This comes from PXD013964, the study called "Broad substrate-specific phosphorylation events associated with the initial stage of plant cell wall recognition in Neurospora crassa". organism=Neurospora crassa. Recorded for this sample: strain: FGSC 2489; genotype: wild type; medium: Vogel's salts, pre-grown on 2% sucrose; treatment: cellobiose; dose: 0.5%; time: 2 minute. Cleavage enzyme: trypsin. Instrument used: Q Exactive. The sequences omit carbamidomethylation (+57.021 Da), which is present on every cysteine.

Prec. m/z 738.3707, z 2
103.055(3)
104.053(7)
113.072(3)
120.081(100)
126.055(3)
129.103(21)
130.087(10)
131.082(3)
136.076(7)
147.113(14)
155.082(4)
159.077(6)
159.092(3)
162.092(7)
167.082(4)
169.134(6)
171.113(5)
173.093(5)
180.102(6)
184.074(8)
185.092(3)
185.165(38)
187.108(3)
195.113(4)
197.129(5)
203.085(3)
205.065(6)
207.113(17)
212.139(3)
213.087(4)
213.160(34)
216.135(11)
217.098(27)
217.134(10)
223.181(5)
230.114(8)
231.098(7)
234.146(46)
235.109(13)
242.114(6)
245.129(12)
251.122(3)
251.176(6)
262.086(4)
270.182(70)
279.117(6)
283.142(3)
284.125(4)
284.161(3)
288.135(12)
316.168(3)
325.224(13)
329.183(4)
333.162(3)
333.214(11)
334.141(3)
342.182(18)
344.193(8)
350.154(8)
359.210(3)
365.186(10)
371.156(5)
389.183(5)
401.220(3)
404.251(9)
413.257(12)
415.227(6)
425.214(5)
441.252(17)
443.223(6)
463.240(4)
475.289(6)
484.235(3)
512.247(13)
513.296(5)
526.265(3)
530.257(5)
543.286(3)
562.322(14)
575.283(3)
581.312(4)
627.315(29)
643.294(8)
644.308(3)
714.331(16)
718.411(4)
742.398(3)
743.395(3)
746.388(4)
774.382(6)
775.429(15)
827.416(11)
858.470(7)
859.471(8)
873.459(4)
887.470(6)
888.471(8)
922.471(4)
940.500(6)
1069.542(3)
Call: FSATELIAMFMSK
How sure: 99%
Modified residues: none
Formula: C67H106N14O19S2
Theoretical neutral mass: 1474.7200 Da
Mass error: +4.6 ppm
Backbone bonds with an ion: 9 of 12
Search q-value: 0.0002
Protein: Heat shock protein hsp88 (hsp88, O74225)
Location: 111-123
Order not shown by the fragments: F1-S2, A3-T4, M9-F10
Fragment annotation: 104.053 (Imm-M); 120.081 (Imm-F); 129.103 (y1-H2O); 130.087 (y1-NH3); 147.113 (y1); 207.113 (a2); 216.135 (y2-H2O); 217.098 (b2-H2O); 234.146 (y2); 235.109 (b2); 288.135 (b3-H2O); 316.168 (int. IAM); 350.154 (int. AMF); 365.186 (y3); 389.183 (b4-H2O); 463.240 (int. IAMF); 526.265 (y9-H2O++); 643.294 (y5); 714.331 (y6); 827.416 (y7); 940.500 (y8); 1069.542 (y9)